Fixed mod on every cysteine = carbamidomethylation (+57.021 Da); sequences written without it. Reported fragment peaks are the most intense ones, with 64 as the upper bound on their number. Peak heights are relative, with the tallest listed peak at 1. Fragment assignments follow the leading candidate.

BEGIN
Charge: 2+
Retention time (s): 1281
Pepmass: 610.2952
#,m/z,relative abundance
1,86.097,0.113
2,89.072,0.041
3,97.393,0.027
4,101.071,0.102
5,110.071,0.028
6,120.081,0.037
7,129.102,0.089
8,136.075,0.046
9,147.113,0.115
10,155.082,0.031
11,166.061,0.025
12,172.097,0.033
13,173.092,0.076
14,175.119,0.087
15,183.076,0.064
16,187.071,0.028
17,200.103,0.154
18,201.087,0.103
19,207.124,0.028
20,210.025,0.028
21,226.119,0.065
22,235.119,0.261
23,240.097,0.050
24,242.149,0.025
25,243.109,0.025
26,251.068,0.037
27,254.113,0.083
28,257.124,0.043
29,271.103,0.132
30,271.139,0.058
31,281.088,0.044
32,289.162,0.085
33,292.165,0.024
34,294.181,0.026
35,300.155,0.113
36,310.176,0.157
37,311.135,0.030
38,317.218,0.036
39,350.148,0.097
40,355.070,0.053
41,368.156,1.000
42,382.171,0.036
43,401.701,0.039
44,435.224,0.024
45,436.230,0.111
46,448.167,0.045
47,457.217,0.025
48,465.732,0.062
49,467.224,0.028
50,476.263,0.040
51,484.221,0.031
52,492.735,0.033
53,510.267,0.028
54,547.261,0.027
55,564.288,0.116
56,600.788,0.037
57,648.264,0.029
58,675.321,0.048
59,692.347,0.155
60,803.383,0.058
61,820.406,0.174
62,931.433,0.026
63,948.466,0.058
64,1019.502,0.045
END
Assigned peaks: 175.119 = y1; 289.162 = y2; 436.230 = y3; 564.288 = y4; 692.347 = y5; 820.406 = y6; 948.466 = y7; 1019.502 = y8; 201.087 = b2; 931.433 = b8; 547.261 = y4-NH3; 675.321 = y5-NH3; 803.383 = y6-NH3; 183.076 = b2-H2O; 254.113 = b3-H2O; 382.171 = b4-H2O; 173.092 = a2; 271.139 = int AAQ; 101.071 = Imm-Q; 120.081 = Imm-F
Top hit: EAAQQQQFNR
How sure: 0.99
Formula: C50H78N18O18
Monoisotopic mass: 1218.5741 Da
Precursor error: +1.4 ppm
Intensity explained: 31%
Source protein: Spectrin alpha chain (PLOB_00023024, A0ABN8NM60)
Species: Porites lobata

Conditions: Origin (species): Porites lobata. For digestion, trypsin was used. Fragmentation was carried out by HCD, with Q Exactive as the instrument.